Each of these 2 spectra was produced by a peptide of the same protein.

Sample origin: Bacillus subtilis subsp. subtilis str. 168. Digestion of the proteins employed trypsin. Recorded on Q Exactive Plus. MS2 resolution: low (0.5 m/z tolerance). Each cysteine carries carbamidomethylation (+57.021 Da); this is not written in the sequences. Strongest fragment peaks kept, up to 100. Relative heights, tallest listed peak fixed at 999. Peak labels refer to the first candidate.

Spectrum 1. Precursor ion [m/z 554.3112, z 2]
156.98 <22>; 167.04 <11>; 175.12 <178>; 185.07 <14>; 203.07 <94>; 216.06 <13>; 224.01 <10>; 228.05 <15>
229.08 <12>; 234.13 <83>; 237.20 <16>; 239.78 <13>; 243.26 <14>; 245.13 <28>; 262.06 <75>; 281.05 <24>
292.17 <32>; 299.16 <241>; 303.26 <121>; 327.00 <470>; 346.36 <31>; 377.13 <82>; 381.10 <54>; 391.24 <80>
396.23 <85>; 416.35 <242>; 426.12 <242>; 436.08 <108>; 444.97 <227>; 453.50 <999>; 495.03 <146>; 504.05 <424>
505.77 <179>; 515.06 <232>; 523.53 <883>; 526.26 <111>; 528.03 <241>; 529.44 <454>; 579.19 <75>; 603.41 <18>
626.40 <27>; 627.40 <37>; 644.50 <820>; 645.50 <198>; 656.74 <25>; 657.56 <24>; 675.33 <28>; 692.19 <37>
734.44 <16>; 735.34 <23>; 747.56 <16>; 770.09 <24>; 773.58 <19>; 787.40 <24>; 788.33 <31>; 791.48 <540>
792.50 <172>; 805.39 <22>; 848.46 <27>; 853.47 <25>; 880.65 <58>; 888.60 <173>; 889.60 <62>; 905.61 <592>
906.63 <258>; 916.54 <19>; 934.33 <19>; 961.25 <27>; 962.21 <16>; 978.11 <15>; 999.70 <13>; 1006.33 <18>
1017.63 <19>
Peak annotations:
303.26  y2 +KR
416.35  y3 +L
529.44  y4 +I
644.50  y5 +D
791.48  y6 +F
396.23  y6²⁺
905.61  y7 +N
453.50  y7²⁺
504.05  y8²⁺ +T
203.07  b2 +TT
579.19  b5 +NFD
805.39  b7 +IL
626.40  y5-H2O
627.40  y5-NH3
888.60  y7-NH3
495.03  y8-H2O²⁺
299.16  b3-H2O
675.33  b6-NH3
787.40  b7-H2O
788.33  b7-NH3
175.12  y1 or a2
645.50  y5 iso1
792.50  y6 iso1
889.60  y7-NH3 iso1
906.63  y7 iso1
Candidates, best first:
1) TTNFDILKR (prob. 99%)

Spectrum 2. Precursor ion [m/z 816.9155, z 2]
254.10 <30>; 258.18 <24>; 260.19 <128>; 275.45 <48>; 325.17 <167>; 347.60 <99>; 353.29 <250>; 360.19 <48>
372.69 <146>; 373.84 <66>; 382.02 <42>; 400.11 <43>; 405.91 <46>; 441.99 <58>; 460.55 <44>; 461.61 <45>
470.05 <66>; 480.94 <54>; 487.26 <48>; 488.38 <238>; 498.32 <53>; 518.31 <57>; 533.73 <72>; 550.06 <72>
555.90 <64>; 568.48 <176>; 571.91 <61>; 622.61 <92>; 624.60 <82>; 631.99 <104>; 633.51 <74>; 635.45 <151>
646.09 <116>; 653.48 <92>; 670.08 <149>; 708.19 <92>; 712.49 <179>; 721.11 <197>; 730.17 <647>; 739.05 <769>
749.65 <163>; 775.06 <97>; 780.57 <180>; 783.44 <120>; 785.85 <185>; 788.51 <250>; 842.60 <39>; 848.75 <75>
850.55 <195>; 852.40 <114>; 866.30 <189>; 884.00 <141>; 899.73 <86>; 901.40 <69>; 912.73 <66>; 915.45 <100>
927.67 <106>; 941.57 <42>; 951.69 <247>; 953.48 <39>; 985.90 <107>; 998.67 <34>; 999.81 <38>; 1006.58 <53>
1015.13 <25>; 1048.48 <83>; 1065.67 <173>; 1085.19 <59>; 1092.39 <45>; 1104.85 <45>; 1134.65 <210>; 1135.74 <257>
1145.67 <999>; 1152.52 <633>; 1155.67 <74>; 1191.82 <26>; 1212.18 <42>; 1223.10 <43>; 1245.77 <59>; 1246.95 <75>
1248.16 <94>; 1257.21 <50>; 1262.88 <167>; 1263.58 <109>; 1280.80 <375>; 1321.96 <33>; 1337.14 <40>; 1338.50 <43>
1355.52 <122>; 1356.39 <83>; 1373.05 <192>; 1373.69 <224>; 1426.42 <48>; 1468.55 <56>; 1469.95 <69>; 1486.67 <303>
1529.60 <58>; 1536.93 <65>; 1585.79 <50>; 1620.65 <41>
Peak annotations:
260.19  y2 +LK
488.38  y4 +DI
635.45  y5 +F
749.65  y6 +N
850.55  y7 +T
951.69  y8 +T
1065.67  y9 +N
1152.52  y10 +S
1280.80  y11 +Q
739.05  y13²⁺ +PV
254.10  b2 +[+27.9949]-QP
353.29  b3 +V
568.48  b5 +QS
783.44  b7 +NT
998.67  b9 +TN
1145.67  b10 +F
1373.69  b12 +DI
1486.67  b13 +L
1134.65  y10-H2O
1135.74  y10-NH3
631.99  y11-H2O²⁺
730.17  y13-H2O²⁺
325.17  a3
Candidates, best first:
1) [+27.9949]-QPVQSNTTNFDILK (prob. 90%)

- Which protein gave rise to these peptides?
  Cell cycle protein GpsB (gpsB, P0CI74).

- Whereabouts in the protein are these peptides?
  QPVQSNTTNFDILK (69-82), TTNFDILKR (75-83).

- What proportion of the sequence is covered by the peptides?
  covered=15; length=98 residues; coverage=15%